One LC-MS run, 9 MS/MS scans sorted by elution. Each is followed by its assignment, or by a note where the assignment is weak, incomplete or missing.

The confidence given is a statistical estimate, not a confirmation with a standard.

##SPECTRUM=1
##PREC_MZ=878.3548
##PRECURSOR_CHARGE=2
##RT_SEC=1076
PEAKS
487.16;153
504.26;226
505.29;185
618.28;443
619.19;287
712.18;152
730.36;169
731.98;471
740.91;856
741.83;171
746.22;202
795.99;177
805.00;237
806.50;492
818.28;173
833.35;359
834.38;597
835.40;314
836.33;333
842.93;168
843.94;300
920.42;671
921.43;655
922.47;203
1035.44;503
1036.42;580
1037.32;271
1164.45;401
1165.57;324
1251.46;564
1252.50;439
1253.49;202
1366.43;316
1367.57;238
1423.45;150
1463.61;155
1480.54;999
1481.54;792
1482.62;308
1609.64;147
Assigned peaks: y4 at 504.26, y5 at 618.28, y6 at 746.22, y7 at 833.35, y8 at 920.42, y9 at 1035.44, y10 at 1164.45, y11 at 1251.46, y12 at 1366.43, y13 at 1423.45, y13 2+ at 712.18, y14 at 1480.54, y14 2+ at 740.91, y15 2+ at 805.00, b8 at 836.33, b15 at 1609.64, y14-NH3 at 1463.61, y15-H2O 2+ at 795.99, b8-H2O at 818.28, b5-H2O or y4-NH3 at 487.16, y10 isotope at 1165.57, y12 isotope at 1367.57, y14 isotope at 1481.54
Suggested sequence: FQGGN(deam)SEDSSQNNQDK 85%; or FQGGNSEDSSQNN(deam)QDK 5%
These differ only in where the modification sits.
Order not fixed by the main ion series: N13-D15

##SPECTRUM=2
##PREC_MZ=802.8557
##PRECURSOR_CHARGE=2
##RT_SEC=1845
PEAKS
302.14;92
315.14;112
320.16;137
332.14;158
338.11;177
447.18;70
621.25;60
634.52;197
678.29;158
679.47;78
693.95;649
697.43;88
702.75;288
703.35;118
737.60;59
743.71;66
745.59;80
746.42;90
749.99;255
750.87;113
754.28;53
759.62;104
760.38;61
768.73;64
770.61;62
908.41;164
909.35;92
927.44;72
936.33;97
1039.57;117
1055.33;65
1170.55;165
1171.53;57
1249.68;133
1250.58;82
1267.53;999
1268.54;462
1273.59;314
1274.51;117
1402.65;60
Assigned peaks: y3 at 332.14, y4 at 447.18, y6 at 621.25, y7 at 678.29, y9 at 908.41, y10 at 1039.57, y11 at 1170.55, y12 at 1267.53, y12 2+ at 634.52, y13 2+ at 702.75, y14 2+ at 746.42, b3 at 338.11, b6 at 697.43, b8 at 927.44, b12 at 1273.59, y3-NH3 at 315.14, y13-H2O 2+ at 693.95, y14-H2O 2+ at 737.60, b3-H2O at 320.16, y11 isotope at 1171.53, y12 isotope at 1268.54, b12 isotope at 1274.51
Suggested sequence: LSHPMMTEGSSN(deam)QGK 99%
Order not fixed by the main ion series: T7-E8, Q13-K15

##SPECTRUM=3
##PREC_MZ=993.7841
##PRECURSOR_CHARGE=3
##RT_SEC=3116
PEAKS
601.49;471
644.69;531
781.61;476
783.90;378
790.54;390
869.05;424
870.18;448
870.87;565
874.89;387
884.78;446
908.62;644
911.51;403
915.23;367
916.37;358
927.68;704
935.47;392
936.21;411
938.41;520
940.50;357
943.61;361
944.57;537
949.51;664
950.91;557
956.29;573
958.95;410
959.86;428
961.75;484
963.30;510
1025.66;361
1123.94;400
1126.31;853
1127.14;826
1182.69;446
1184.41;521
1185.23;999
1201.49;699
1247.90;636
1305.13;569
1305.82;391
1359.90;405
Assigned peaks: y11 at 1201.49, y14 2+ at 790.54, y20 2+ at 1126.31, y23 3+ at 874.89
Suggested sequence: LENENQSDNNQIQYSPSTHSLTTN(deam)SR at M+1 25%; or LENENQSDNN(deam)QIQYSPSTHSLTTN(deam)SR 10%; or LENENQSDN(deam)NQIQYSPSTHSLTTN(deam)SR 10%; or LENENQSDNNQ(deam)IQYSPSTHSLTTN(deam)SR 5%

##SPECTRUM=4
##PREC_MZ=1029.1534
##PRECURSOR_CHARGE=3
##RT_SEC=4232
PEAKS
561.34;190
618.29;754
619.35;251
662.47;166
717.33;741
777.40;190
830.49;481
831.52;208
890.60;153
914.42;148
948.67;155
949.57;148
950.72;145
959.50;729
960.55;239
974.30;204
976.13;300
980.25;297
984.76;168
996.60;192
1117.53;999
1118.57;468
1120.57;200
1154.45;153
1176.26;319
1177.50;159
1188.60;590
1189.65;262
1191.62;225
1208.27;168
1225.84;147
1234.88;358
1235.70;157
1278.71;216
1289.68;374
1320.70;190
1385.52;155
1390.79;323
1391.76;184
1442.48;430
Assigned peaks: y5 at 561.34, y6 at 618.29, y7 at 717.33, y8 at 830.49, y9 at 959.50, y11 at 1117.53, y12 at 1188.60, y13 at 1289.68, y14 at 1390.79, b6 at 662.47, b7 at 777.40, b10 at 1120.57, b11 at 1191.62, b12 at 1278.71, b24 2+ at 1234.88, b26 2+ at 1320.70, b27 2+ at 1385.52, b19-H2O 2+ at 976.13, b23-H2O 2+ at 1176.26, b24-H2O 2+ at 1225.84, y6 isotope at 619.35, y8 isotope at 831.52, y9 isotope at 960.55, y11 isotope at 1118.57, y12 isotope at 1189.65, y14 isotope at 1391.76
Suggested sequence: GSFKLEN(deam)SQQASSNSETTASAEIVGDEIGK 65%; or GSFKLENSQ(deam)QASSNSETTASAEIVGDEIGK 10%; or GSFKLENSQQ(deam)ASSNSETTASAEIVGDEIGK 10%
These differ only in where the modification sits.

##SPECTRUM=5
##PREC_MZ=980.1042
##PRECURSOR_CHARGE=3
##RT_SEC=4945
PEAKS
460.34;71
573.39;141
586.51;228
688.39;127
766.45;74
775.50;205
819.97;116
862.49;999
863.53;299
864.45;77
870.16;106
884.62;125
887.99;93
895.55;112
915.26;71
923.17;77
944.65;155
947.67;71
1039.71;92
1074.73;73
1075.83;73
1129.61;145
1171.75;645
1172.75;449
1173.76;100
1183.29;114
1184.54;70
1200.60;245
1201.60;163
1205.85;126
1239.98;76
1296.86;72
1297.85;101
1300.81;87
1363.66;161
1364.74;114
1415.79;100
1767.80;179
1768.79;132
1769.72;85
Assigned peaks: y4 at 460.34, y5 at 573.39, y6 at 688.39, y7 at 775.50, y8 at 862.49, y10 at 1074.73, y11 at 1171.75, y11 2+ at 586.51, y12 at 1300.81, y13 at 1415.79, y15 2+ at 870.16, b6 at 766.45, b7 at 895.55, b9 at 1129.61, b10 at 1200.60, b11 at 1363.66, b13 2+ at 819.97, b14 at 1767.80, b14 2+ at 884.62, b21 2+ at 1239.98, b22 2+ at 1296.86, y9-NH3 at 944.65, y8 isotope at 863.53, y11 isotope at 1172.75, b10 isotope at 1201.60, b11 isotope at 1364.74, b14 isotope at 1768.79
Suggested sequence: MREYAN(deam)ESFAYC(cam)DEPIVSSDIIGDR 90%
Order not fixed by the main ion series: M1-N6, S8-F9, I16-V17, G23-R25

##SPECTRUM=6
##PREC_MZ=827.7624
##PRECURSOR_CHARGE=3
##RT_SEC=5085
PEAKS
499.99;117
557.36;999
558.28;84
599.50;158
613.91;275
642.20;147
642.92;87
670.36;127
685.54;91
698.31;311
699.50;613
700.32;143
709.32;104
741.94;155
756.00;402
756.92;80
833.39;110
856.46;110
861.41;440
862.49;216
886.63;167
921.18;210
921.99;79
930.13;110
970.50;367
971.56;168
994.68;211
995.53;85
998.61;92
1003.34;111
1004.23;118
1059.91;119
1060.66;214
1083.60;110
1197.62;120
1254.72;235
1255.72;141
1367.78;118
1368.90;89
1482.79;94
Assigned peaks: y6 at 709.32, y7 at 856.46, y8 at 970.50, y9 at 1083.60, y10 at 1197.62, y11 at 1254.72, y12 at 1367.78, y13 at 1482.79, y13 2+ at 741.94, b8 at 698.31, b9 at 861.41, b10 at 998.61, b10 2+ at 499.99, b11 2+ at 557.36, b12 2+ at 613.91, b13 2+ at 642.20, b14 2+ at 699.50, b15 2+ at 756.00, b17 2+ at 886.63, b18 2+ at 930.13, b19 2+ at 1003.34, b20 2+ at 1059.91, b18-H2O 2+ at 921.18, b19-H2O 2+ at 994.68, a8 at 670.36, a9 at 833.39, y10 2+ or b7 at 599.50, b9 isotope at 862.49, y8 isotope at 971.56, y11 isotope at 1255.72, y12 isotope at 1368.90
Suggested sequence: RLSGGGAVYHDLGNINFSFISQK at M+1 99%
Order not fixed by the main ion series: R1-V8, S21-K23

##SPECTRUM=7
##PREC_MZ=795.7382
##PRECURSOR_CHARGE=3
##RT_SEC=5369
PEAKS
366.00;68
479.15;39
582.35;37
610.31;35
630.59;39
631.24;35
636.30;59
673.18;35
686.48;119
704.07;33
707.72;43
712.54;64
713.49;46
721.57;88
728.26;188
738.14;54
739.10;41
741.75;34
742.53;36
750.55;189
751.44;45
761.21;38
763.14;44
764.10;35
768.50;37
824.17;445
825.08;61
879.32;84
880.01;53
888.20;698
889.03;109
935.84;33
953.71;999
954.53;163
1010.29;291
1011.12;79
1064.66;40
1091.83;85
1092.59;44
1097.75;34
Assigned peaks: y12 2+ at 686.48, y13 2+ at 750.55, y14 2+ at 824.17, y15 2+ at 888.20, y16 2+ at 953.71, y17 2+ at 1010.29, y18 2+ at 1091.83, y18 3+ at 728.26, b3 at 366.00, b4 at 479.15, b5 at 610.31, b6 at 738.14, y15-H2O 2+ or y15-NH3 2+ at 879.32
Suggested sequence: SDYLMQFQSSISQVEIQRPK at M+1 90%
Order not fixed by the main ion series: S1-D2, S9-K20

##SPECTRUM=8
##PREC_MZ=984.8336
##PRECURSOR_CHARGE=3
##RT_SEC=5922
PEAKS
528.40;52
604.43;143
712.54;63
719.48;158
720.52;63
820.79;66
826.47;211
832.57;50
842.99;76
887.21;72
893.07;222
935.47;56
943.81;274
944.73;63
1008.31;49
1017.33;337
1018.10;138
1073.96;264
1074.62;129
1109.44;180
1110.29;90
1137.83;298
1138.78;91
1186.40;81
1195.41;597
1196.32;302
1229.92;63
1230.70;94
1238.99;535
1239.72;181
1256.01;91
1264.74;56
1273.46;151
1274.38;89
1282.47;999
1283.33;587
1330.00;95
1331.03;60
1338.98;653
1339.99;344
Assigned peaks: y6 at 604.43, y7 at 719.48, y8 at 832.57, y16 2+ at 842.99, y18 2+ at 943.81, y19 2+ at 1017.33, y20 2+ at 1073.96, y22 2+ at 1137.83, y23 2+ at 1195.41, y24 2+ at 1238.99, y24 3+ at 826.47, y25 2+ at 1282.47, y26 2+ at 1338.98, y26 3+ at 893.07, y7 isotope at 720.52
Suggested sequence: YIISSNGALFSDLESGN(deam)HTLIN(deam)GSISLK 70%; or YIISSN(deam)GALFSDLESGNHTLIN(deam)GSISLK 5%
These differ only in where the modification sits.

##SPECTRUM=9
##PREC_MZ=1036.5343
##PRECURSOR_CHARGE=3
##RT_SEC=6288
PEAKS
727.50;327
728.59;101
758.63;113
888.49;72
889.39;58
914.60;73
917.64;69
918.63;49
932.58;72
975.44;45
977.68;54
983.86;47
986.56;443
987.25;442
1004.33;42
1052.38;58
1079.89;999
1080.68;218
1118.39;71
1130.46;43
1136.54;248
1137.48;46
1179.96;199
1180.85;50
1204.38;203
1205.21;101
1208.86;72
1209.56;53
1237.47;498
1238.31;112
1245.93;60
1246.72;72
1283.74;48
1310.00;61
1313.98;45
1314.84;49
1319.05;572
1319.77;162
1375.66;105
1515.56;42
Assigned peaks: y6 at 727.50, y10 at 1246.72, y13 2+ at 758.63, y15 2+ at 888.49, y17 2+ at 986.56, y19 2+ at 1079.89, y21 2+ at 1179.96, y22 2+ at 1237.47, y23 2+ at 1319.05, y24 2+ at 1375.66, b11 at 1136.54, b9-H2O at 932.58, b13-H2O at 1314.84, y6 isotope at 728.59, b11 isotope at 1137.48
Suggested sequence: ASLSLYN(deam)SLGEPVFLGPDYQLDPVLDRK 75%

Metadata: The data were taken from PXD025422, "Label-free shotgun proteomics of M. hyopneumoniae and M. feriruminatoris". Organisms in this study: Mesomycoplasma hyopneumoniae 232 and Mycoplasma feriruminatoris. Digestion enzyme: trypsin. Fragmentation: CID; instrument: LTQ Orbitrap Velos. Fragment tolerance: 0.5 m/z.